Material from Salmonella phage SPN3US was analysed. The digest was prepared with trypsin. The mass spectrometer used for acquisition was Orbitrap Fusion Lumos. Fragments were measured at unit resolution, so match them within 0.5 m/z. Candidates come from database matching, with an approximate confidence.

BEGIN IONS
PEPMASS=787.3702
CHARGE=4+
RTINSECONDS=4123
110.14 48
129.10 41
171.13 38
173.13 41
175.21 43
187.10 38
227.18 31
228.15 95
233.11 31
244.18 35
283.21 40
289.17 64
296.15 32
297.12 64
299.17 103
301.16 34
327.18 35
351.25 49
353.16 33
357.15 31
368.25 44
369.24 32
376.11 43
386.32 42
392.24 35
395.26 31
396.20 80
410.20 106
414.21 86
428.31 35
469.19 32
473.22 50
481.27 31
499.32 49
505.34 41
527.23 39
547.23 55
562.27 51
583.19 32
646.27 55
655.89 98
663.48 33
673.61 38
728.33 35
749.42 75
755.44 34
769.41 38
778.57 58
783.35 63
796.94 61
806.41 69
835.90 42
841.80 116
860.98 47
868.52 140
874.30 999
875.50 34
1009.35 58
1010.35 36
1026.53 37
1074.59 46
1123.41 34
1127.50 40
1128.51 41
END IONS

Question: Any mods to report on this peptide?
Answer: Modified: yes (carbamidomethylation on C18).

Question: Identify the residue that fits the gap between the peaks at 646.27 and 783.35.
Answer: The residue mass of histidine (H) is 137.06, which matches the gap of 137.08.

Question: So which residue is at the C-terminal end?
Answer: R = arginine.

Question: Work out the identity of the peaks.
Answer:
* 110.14 = imm. H
* 171.13 = b2
* 175.21 = y1
* 228.15 = b3
* 289.17 = y2
* 299.17 = a4
* 327.18 = b4
* 396.20 = b5-H2O
* 414.21 = b5
* 499.32 = a6
* 527.23 = b6
* 547.23 = y4
* 562.27 = y9++
* 646.27 = y5
* 783.35 = y6
* 841.80 = y22+++
* 860.98 = y15++
* 868.52 = y23-NH3+++ or y23-H2O+++
* 874.30 = y23+++
* 1009.35 = y8
* 1010.35 = y8 isotope
* 1074.59 = y19++

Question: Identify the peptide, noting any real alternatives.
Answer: IGGVSLPPYDSLNLGAHC[Carbamidomethyl]GDNPEHVEENR
Est. probability: 99%